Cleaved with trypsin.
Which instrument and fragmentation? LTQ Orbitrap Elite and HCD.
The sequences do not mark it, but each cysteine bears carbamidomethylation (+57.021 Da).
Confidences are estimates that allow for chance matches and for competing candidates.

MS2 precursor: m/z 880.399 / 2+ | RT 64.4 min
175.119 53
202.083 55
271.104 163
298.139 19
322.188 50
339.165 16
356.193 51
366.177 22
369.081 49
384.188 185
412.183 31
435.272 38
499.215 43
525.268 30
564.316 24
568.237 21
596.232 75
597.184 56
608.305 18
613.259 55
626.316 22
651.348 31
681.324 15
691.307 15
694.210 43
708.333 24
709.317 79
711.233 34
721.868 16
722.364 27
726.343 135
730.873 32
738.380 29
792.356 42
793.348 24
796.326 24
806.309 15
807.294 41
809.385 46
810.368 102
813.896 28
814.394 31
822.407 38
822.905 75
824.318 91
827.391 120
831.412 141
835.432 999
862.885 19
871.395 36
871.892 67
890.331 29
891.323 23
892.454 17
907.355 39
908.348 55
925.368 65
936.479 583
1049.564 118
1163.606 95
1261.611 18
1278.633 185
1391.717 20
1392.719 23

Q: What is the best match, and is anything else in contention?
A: SNS(+79.97)IDNLTPSSELFR [98%]

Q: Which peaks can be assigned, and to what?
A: 175.119 [y1], 202.083 [b2], 271.104 [b3-98], 322.188 [y2], 369.081 [b3], 384.188 [b4-98], 435.272 [y3], 499.215 [b5-98], 564.316 [y4], 613.259 [b6-98], 651.348 [y5], 694.210 [b6-17], 711.233 [b6], 726.343 [b7-98], 730.873 [y13-98^2], 738.380 [y6], 796.326 [a7], 806.309 [b7-18], 807.294 [b7-17], 824.318 [b7], 827.391 [b8-98], 831.412 [p-98^2], 835.432 [y7], 871.395 [p-18^2], 871.892 [p-17^2], 907.355 [b8-18], 908.348 [b8-17], 925.368 [b8], 936.479 [y8], 1049.564 [y9], 1163.606 [y10], 1261.611 [y11-17], 1278.633 [y11], 1391.717 [y12], 1392.719 [y12 isotope]

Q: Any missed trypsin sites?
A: Count: 0.

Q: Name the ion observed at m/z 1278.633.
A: m/z 1278.633 is identified as y11, representing the last 11 residues (DNLTPSSELFR), charge 1+.